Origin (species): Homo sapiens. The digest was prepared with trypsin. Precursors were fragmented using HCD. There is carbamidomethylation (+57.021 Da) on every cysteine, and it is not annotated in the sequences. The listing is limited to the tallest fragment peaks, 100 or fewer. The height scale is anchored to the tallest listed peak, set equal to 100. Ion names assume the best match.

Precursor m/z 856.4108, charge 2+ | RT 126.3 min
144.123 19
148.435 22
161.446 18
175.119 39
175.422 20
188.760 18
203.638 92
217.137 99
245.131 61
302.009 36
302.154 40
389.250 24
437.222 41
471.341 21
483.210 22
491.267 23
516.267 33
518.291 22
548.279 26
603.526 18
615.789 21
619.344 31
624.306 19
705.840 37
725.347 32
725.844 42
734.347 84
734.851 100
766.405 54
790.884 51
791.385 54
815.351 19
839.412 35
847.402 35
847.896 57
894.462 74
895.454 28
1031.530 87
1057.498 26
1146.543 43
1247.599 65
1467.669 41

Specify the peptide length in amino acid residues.
Residue count: 14.

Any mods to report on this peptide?
Negative.

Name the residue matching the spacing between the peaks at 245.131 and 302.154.
Spacing 57.023 -> glycine (G), residue mass 57.021.

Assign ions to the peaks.
175.119,y1+
389.250,y3+
518.291,y4+
619.344,y5+
766.405,y6+
894.462,y7+
1031.530,y8+
516.267,y8++
1146.543,y9+
1247.599,y10+
624.306,y10++
705.840,y11++
1467.669,y12+
734.347,y12++
790.884,y13++
245.131,b2+
302.154,b3+
615.789,y10-NH3++
725.347,y12-H2O++
725.844,y12-NH3++
217.137,a2+
847.402,p-H2O++
847.896,p-NH3++
734.851,y12++ M+1
791.385,y13++ M+1

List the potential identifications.
MLGYTDHQFTELTR [confident, 99%]

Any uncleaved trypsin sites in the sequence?
Count: 0.

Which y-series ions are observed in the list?
y1, y3, y4, y5, y6, y7, y8, y9, y10, y11, y12 and y13.

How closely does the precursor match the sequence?
The calculated m/z comes out at 856.4091, for an error of +2.0 ppm.